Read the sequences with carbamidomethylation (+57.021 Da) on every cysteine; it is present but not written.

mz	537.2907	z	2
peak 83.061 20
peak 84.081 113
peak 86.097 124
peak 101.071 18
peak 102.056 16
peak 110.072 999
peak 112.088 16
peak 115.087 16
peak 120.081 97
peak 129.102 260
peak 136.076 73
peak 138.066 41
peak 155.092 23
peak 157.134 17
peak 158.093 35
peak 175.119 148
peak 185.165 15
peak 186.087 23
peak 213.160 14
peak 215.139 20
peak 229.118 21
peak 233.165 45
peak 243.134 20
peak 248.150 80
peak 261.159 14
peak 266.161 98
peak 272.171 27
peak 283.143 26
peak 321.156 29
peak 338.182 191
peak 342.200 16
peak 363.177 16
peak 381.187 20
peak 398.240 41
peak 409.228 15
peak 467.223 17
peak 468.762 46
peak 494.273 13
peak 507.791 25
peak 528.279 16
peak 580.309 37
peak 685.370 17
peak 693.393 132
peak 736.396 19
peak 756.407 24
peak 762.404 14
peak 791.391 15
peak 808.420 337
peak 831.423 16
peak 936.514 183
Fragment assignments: 175.119 y_1 +R, 338.182 y_2 +Y, 467.223 y_3 +E, 580.309 y_4 +L, 693.393 y_5 +L, 808.420 y_6 +D, 936.514 y_7 +K, 468.762 y_7++, 266.161 b_2 +HK, 381.187 b_3 +D, 494.273 b_4 +L, 736.396 b_6 +LE, 158.093 y_1-NH3, 321.156 y_2-NH3, 791.391 y_6-NH3, 248.150 b_2-H2O, 363.177 b_3-H2O, 215.139 int(LE-CO), 229.118 int(DL), 243.134 int(LE), 342.200 int(DLL), 84.081 imm. K-NH3, 86.097 imm. L/I, 102.056 imm. E, 110.072 imm. H, 112.088 imm. R-NH3, 136.076 imm. Y
What it could be:
1. HKDLLEYR	99%
Modifications: none | Theoretical neutral mass: 1072.5665 Da | Intensity explained: 77% | Backbone bonds with an ion: 7 of 7 | Protein: Succinate--CoA ligase [ADP-forming] subunit beta (sucC, Q1D6I9) | Protein positions: 226-233 | Protein's organism: Myxococcus xanthus | Precursor neutral mass: 1072.567 Da | Order not fixed by the main ion series: none

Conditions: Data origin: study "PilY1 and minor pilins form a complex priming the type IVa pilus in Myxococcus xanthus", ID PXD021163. This one is from Myxococcus xanthus DK 1622. Cells lysed in 2% SLS at 95 °C, reduced (TCEP), alkylated (iodoacetamide), acetone precipitated, trypsin digested, C18 desalted; nanoLC C18 120 min gradient on Q Exactive Plus, data-dependent MS/MS, label-free quantification (iBAQ). The sample: strain: DK1622 derivative. Enzymatic digestion was performed using trypsin.